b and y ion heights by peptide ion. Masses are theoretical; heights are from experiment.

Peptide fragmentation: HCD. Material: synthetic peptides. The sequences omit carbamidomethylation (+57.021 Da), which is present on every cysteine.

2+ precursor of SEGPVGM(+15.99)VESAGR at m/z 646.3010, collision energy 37
(175.119 10.7) y1
(217.082 23.2) b2
(232.140 8.9) y2
(274.103 14.3) b3
(303.178 8.9) y3
(371.156 5.4) b4
(383.182 1.8) y7^2
(390.210 37.5) y4
(461.227 1.8) y9^2
(470.225 1.8) b5
(509.753 26.8) y10^2
(519.252 44.7) y5
(538.264 12.5) y11^2
(618.321 55.4) y6
(765.356 17.9) y7
(822.377 100.0) y8
(921.446 23.2) y9
(1018.499 5.4) y10
(1075.520 10.7) y11

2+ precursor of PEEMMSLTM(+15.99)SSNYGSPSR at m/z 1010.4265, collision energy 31
(175.119 15.0) y1
(227.103 56.0) b2
(356.145 100.0) b3
(359.204 35.0) y3
(446.236 13.0) y4
(487.186 55.0) b4
(503.257 25.0) y5
(618.226 13.0) b5
(666.321 16.0) y6
(705.258 5.0) b6
(780.363 14.0) y7
(867.396 21.0) y8
(954.428 44.0) y9
(1101.463 20.0) y10
(1202.511 51.0) y11
(1315.595 20.0) y12
(1402.627 29.0) y13
(1533.667 17.0) y14
(1664.708 5.0) y15

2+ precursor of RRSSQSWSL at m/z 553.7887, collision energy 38
(132.102 58.3) y1
(219.134 100.0) y2
(244.140 8.3) b4^2
(308.170 27.1) b5^2
(313.210 12.5) b2
(351.686 81.2) b6^2
(405.213 8.3) y3
(444.725 50.0) b7^2
(487.274 16.7) b4
(488.241 85.4) b8^2
(492.245 4.2) y4
(615.332 18.8) b5
(702.364 20.8) b6
(888.443 10.4) b7
(950.469 6.2) y8

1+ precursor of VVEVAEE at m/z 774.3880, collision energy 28
(148.060 3.0) y1
(199.144 19.0) b2
(277.103 13.0) y2
(328.187 100.0) b3
(348.140 12.0) y3
(427.255 71.0) b4
(447.209 30.0) y4
(498.292 73.0) b5
(576.251 20.0) y5
(627.335 58.0) b6

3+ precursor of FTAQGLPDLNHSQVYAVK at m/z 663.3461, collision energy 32
(147.113 18.0) y1
(246.181 14.0) y2
(249.123 30.0) b2
(317.218 11.0) y3
(320.160 2.0) b3
(448.219 2.0) b4
(466.253 4.0) y8^2
(480.282 10.0) y4
(505.241 2.0) b5
(523.275 3.0) y9^2
(579.350 3.0) y5
(579.817 10.0) y10^2
(637.330 4.0) y11^2
(685.857 100.0) y12^2
(707.409 4.0) y6
(742.399 7.0) y13^2
(770.910 26.0) y14^2
(794.441 12.0) y7
(834.939 3.0) y15^2
(870.457 11.0) y16^2
(920.981 2.0) y17^2
(931.500 8.0) y8
(1045.542 8.0) y9
(1158.627 3.0) y10
(1273.654 3.0) y11
(1370.706 21.0) y12
(1540.812 2.0) y14

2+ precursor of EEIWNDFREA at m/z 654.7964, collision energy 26
(259.092 57.0) b2
(372.177 18.0) b3
(375.199 10.0) y3
(469.212 11.0) y7^2
(522.267 29.0) y4
(525.754 9.0) y8^2
(558.256 5.0) b4
(637.294 35.0) y5
(672.299 1.0) b5
(751.337 78.0) y6
(937.416 100.0) y7
(1050.500 28.0) y8
(1090.495 2.0) b8
(1179.543 1.0) y9

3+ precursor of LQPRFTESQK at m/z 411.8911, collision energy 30
(147.113 14.0) y1
(242.150 12.0) b2
(275.171 2.0) y2
(362.203 7.0) y3
(448.235 1.0) y7^2
(491.246 1.0) y4
(496.762 100.0) y8^2
(560.791 7.0) y9^2
(739.362 3.0) y6

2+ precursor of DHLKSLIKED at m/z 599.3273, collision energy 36
(134.045 5.0) y1
(253.093 100.0) b2
(263.087 4.0) y2
(366.177 39.0) b3
(391.182 29.0) y3
(468.287 3.0) b8^2
(494.272 5.0) b4
(504.266 4.0) y4
(532.809 8.0) b9^2
(541.814 6.0) y9^2
(581.304 7.0) b5
(617.350 2.0) y5
(694.388 10.0) b6
(704.383 4.0) y6
(807.472 13.0) b7
(832.477 10.0) y7
(945.562 6.0) y8

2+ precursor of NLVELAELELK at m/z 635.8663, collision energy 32
(147.113 7.0) y1
(228.134 84.0) b2
(260.197 15.0) y2
(327.203 56.0) b3
(389.239 12.0) y3
(456.245 10.0) b4
(502.324 17.0) y4
(522.303 1.0) y9^2
(569.329 2.0) b5
(631.366 15.0) y5
(702.403 39.0) y6
(769.409 1.0) b7
(815.487 43.0) y7
(944.530 99.0) y8
(1043.598 100.0) y9